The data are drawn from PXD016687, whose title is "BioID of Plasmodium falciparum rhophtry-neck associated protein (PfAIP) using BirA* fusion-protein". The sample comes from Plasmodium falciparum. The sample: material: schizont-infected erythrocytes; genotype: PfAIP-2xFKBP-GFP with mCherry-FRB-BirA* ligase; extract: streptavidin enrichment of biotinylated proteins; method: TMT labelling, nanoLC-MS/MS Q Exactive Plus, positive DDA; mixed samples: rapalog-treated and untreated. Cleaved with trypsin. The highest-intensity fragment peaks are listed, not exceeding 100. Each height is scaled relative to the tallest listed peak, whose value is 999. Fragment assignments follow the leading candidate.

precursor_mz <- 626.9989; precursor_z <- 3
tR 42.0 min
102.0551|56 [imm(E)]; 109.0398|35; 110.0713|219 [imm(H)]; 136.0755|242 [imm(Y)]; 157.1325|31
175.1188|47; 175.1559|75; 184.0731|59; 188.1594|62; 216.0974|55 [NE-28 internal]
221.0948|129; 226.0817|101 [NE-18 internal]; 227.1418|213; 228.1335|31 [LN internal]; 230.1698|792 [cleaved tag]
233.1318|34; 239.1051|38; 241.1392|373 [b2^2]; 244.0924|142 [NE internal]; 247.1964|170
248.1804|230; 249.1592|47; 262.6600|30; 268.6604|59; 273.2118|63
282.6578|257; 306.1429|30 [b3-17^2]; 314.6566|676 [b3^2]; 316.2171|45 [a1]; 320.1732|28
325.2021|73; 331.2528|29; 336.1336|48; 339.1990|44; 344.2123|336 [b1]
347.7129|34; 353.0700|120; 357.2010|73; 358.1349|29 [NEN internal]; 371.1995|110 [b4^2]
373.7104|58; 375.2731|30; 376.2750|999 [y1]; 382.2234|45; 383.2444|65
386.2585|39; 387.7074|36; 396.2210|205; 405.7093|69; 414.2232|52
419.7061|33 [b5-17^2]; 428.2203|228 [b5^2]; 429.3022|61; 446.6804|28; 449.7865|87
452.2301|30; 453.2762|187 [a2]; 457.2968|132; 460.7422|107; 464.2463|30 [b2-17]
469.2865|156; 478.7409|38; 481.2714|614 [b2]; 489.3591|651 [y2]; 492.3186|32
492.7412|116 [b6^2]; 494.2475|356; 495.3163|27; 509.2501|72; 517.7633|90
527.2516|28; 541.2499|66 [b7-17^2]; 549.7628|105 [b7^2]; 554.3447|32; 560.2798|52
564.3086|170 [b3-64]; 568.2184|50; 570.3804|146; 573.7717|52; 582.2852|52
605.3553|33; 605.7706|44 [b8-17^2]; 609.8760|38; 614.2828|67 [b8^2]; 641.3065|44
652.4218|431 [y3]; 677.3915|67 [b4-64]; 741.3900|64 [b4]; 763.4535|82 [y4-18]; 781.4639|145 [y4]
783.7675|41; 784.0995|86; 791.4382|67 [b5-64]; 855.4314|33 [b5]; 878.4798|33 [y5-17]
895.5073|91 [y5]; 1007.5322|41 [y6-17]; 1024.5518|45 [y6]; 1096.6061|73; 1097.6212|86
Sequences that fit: {"[+229.1629]-NHM[+15.9949]LNENEYIK[+229.1629]": "secure, 99%"}
Modified residues: a TMT 6/10/11-plex tag on the N-terminus, oxidation on M3 and a TMT 6/10/11-plex tag on K11
Molecular formula: C76[13C]8H133N19[15N]2O25S
Theoretical neutral mass: 1877.9711 Da
Cleavages seen: 10 of 10
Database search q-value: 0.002
Species: Plasmodium falciparum
Neutral mass: 1877.975 Da
Stretches of unproven order: none